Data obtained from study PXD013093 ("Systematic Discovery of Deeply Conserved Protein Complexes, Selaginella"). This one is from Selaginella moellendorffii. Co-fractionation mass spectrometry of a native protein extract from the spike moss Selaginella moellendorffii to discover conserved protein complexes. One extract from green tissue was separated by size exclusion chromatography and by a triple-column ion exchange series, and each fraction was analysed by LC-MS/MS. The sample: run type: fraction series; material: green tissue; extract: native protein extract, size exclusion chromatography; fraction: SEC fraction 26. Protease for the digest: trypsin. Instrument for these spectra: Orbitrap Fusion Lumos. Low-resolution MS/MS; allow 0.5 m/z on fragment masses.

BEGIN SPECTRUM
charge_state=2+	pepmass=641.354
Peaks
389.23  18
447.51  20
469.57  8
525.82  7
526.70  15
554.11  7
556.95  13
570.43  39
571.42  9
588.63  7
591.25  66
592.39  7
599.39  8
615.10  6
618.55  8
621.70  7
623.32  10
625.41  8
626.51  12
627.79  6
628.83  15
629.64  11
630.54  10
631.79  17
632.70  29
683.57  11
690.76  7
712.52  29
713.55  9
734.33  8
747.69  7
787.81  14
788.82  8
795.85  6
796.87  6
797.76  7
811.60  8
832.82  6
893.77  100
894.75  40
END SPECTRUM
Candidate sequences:
* GMAEPILPALNR (confidence 90%)
Modified residues: none | Chemical formula: C56H96N16O16S | Calculated mass: 1280.6911 Da | Cleavages seen: 3 of 11 | Observed mass: 1280.693 Da | Order not shown by the fragments: G1-E4, P5-I6, P8-R12
Fragment annotation:
389.23 → b4
447.51 → y8²⁺
570.43 → y5
571.42 → y5 isotope
599.39 → b6
632.70 → precursor-H2O²⁺
683.57 → y6
712.52 → b7
713.55 → b7 isotope
893.77 → y8
894.75 → y8 isotope